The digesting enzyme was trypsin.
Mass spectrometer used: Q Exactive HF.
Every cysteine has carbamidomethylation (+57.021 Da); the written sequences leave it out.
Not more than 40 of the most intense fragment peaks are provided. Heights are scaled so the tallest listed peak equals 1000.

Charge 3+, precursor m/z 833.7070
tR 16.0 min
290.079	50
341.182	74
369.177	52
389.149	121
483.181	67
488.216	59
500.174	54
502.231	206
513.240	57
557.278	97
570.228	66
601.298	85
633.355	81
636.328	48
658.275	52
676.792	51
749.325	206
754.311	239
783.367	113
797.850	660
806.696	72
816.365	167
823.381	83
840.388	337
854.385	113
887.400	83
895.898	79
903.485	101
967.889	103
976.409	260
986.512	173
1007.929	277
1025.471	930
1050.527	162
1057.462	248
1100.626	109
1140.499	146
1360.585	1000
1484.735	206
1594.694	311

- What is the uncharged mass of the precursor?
  2498.099 Da = 3 × (m/z − 1.00728).

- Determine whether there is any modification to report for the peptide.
  Yes, the following: oxidation on M7.

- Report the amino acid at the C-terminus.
  Arginine, symbol R.

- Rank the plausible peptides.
  QSGLVCM[Oxidation]LPHGYDGQGPEHSSAR [almost certain]

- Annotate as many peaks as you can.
  557.278: y5
783.367: y7
840.388: y8
1025.471: y10
513.240: y10(2+)
1140.499: y11
1360.585: y13
749.325: y14(2+)
1594.694: y15
797.850: y15(2+)
854.385: y16(2+)
1007.929: y18(2+)
1057.462: y19(2+)
369.177: b4-NH3
887.400: b8-H2O
570.228: int PHGYD

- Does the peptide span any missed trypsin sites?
  No, none.